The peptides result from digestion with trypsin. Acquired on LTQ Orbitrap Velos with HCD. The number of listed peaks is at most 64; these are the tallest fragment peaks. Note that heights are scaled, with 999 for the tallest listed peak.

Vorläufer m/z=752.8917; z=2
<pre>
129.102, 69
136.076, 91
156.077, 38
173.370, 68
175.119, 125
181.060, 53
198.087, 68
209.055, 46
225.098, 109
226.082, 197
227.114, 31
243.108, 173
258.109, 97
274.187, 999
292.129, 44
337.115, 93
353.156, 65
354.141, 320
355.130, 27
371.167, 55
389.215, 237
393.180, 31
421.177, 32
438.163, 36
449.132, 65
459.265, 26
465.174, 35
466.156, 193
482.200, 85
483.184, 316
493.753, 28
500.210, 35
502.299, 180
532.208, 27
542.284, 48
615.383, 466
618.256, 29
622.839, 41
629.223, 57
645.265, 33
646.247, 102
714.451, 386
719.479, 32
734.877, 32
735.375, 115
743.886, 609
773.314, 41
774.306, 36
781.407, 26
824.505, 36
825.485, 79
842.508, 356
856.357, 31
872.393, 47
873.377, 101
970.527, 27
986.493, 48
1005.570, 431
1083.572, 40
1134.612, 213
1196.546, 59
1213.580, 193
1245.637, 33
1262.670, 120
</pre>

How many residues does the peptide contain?
12 residues long.

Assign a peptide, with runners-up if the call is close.
- QNQEYQVLLDVR [99%]

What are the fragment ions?
136.08 = imm(Y) | 175.12 = y1 | 225.10 = b2-18 | 226.08 = b2-17 | 243.11 = b2 | 258.11 = internal-QE | 274.19 = y2 | 292.13 = internal-YQ | 353.16 = b3-18 | 354.14 = b3-17 | 371.17 = b3 | 389.22 = y3 | 482.20 = b4-18 | 483.18 = b4-17 | 500.21 = b4 | 502.30 = y4 | 615.38 = y5 | 622.84 = y10-18^2+ | 645.27 = b5-18 | 646.25 = b5-17 | 714.45 = y6 | 743.89 = precursor-18^2+ | 773.31 = b6-18 | 774.31 = b6-17 | 824.51 = y7-18 | 825.49 = y7-17 | 842.51 = y7 | 872.39 = b7-18 | 873.38 = b7-17 | 1005.57 = y8 | 1134.61 = y9 | 1213.58 = b10-18 | 1245.64 = y10-17 | 1262.67 = y10